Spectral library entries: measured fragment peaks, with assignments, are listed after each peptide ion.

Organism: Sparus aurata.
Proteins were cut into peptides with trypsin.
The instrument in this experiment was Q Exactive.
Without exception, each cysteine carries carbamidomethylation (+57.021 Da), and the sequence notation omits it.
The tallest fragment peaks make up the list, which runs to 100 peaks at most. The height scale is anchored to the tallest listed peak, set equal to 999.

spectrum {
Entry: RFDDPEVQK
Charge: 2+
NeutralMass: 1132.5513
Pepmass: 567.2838
mz         Int.       Ion
84.045     207        imm E-H2O
84.081     386        imm K-NH3
86.097     200
87.056     29
88.039     19         imm D
101.071    281        imm Q
101.107    40         imm K
102.055    138        imm E
104.053    27
110.071    98
112.087    32         imm R-NH3
113.071    17
115.086    27
117.102    36
129.065    33
129.102    552        y1-H2O
130.086    238        y1-NH3
130.097    13
133.043    13
136.075    26
139.086    12
141.102    14
147.076    17
147.112    354        y1
157.097    40
157.108    33
159.076    15
167.117    16
169.096    13
175.118    48
183.112    13
185.092    25
185.164    15
195.087    14
199.107    18         int(PE-CO)
201.122    16
211.107    21
212.102    16
213.122    25
215.138    15
221.102    13
222.123    16
226.118    17
227.102    66         int(PE)
228.133    72         int(VQ)
239.113    69
239.149    57
240.133    109
241.117    14
244.164    15
246.181    21
253.099    13
256.128    13
257.160    205        y2-H2O
258.144    318        y2-NH3
275.170    133        y2
304.176    26         b2
316.144    28         b5^2+
321.202    13
326.169    38         int(PEV)
339.201    36
374.238    123        y3
380.664    44         b6^2+
402.175    18         b3-NH3
419.202    139        b3
421.217    23
436.226    13
439.228    16
445.215    16
454.228    26         int(PEVQ)
456.255    26
459.265    20
462.244    62
502.283    12
516.218    21         b4-H2O
517.201    77         b4-NH3
534.228    999        b4
539.290    12
549.278    22
557.793    20
558.766    59         p-NH3^2+
583.304    44         y5-NH3
600.332    276        y5
631.280    81         b5
637.270    24
708.304    18
715.356    13         y6
732.326    65         a6
743.297    21         b6-NH3
760.322    557        b6
785.817    14
805.355    25
831.395    109        a7
859.390    260        b7
876.411    12
890.457    20
959.452    35         a8
987.447    106        b8
1003.540   18
1005.454   13
}
Confidence in the match: 99%

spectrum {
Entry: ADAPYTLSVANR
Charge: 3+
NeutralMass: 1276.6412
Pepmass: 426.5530
mz         Int.       Ion
101.071    143
101.107    53
102.055    505
104.053    82
107.049    68
110.071    414
112.087    97         imm R-NH3
113.071    59
115.086    113
116.070    64
120.080    871
129.065    67
129.102    796
130.049    61
130.064    96
130.086    267
130.097    58
136.075    501        imm Y
141.065    150
141.101    159
143.117    106
147.112    393
157.096    83
157.133    65
158.092    134        y1-NH3
159.075    203        a2
159.091    276
159.112    230
169.096    146
171.112    78
173.127    272
175.118    685        y1
180.100    85
183.112    54
186.086    78
186.123    59
187.070    192        b2
187.085    72
187.107    84
187.143    173
191.117    54
197.091    115
197.127    90
199.179    99
201.122    151
203.127    209
207.112    89
215.138    95
223.154    160
231.111    67
233.127    201
233.163    160
240.132    54         int(SVA-H2O)
251.149    151
258.107    66         b3
258.143    73         int(SVA)
260.195    104
261.122    141
261.157    71
271.174    83
272.134    100        y2-NH3
288.201    150
289.160    106        y2
309.154    64
312.117    87
327.164    60
331.207    69
332.191    123
343.171    78         y3-NH3
344.158    248        int(PYT-H2O)
346.221    125
360.197    487        y3
362.169    99         int(PYT)
364.232    117
367.268    175
409.183    53
409.290    759
417.191    62
435.269    425
442.239    78         y4-NH3
443.221    74
444.291    56
456.206    56
459.265    246        y4
460.248    59
474.217    104
478.765    93
528.295    84
546.297    999        y5
564.311    541
585.249    92
590.317    53
593.301    90
603.258    286
654.425    196
659.379    144        y6
716.342    65
737.381    70
760.426    114        y7
923.486    56         y8
}
Confidence in the match: 99%